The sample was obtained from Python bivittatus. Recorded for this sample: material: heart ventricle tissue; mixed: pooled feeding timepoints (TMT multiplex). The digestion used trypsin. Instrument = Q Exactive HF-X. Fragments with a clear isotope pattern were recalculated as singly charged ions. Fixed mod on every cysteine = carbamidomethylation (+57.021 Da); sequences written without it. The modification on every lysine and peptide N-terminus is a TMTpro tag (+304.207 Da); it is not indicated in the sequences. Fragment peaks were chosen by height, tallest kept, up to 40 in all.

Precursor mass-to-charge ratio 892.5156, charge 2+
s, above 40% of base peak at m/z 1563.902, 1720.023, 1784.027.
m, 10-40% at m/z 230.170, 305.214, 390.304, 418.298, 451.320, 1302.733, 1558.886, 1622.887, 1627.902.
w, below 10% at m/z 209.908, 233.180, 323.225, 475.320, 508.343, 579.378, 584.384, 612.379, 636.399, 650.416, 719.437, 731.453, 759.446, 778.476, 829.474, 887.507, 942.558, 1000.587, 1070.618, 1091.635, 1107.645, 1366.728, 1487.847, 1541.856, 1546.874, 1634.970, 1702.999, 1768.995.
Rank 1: LM[Oxidation]QAELQAQK
Assignment confidence: 0.90
Chemical formula: C65[13C]14H136N16[15N]4O23S
Precursor error: +0.4 ppm
Matched intensity: 30%
Cleavages seen: 6 of 9
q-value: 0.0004
From protein: Pre-B-cell leukemia transcription factor-interacting protein 1 (PBXIP1, A0A9F2RAF1)
Protein's organism: Python bivittatus
Order taken from the database: M2-Q3, A4-L6
Labelled peaks:
305.21  intact tag
390.30  a1
418.30  b1
451.32  y1
579.38  y2
650.42  y3
778.48  y4
829.47  b5-CH4SO
942.56  b6-CH4SO
1070.62  b7-CH4SO
1091.64  y7
1302.73  y9-CH4SO
1366.73  y9
1784.03  precursor
Apparently also in the isolation window: IGHFQLM[Oxidation]QGK (2+, m/z 892.01): b2 475.32, y2 508.34, b3 612.38, y3 636.40, b4 759.45, b5 887.51, b6 1000.59